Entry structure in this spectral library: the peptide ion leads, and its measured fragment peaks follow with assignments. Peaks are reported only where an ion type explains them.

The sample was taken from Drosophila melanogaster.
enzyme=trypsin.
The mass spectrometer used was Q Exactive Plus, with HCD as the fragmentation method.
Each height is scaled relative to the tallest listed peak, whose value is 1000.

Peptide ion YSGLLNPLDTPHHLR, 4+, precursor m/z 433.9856
{136.076, 900} (immonium Y)
{175.119, 199} (y1)
{213.135, 90} (y3²⁺)
{223.108, 146} (a2)
{233.092, 89} (b2-H2O)
{251.103, 137} (b2)
{258.145, 243} (int(SGL))
{281.664, 251} (y4²⁺)
{288.203, 169} (y2)
{290.114, 338} (b3-H2O)
{308.124, 295} (b3)
{326.171, 186} (int(PLD))
{330.190, 425} (y5²⁺)
{362.533, 678} (y9³⁺)
{371.229, 136} (int(SGLL))
{380.715, 118} (y6²⁺)
{393.213, 442} (a4)
{421.208, 345} (b4)
{425.263, 353} (y3)
{427.220, 95} (int(PLDT))
{429.223, 212} (y7-H2O²⁺)
{438.228, 428} (y7²⁺)
{485.765, 73} (y8-H2O²⁺)
{494.770, 363} (y8²⁺)
{506.298, 128} (a5)
{534.292, 249} (b5)
{543.297, 1000} (y9²⁺)
{562.321, 118} (y4)
{648.336, 108} (b6)
{659.374, 582} (y5)
{760.422, 228} (y6)
{875.448, 336} (y7)
{988.533, 124} (y8)
Probability: 99%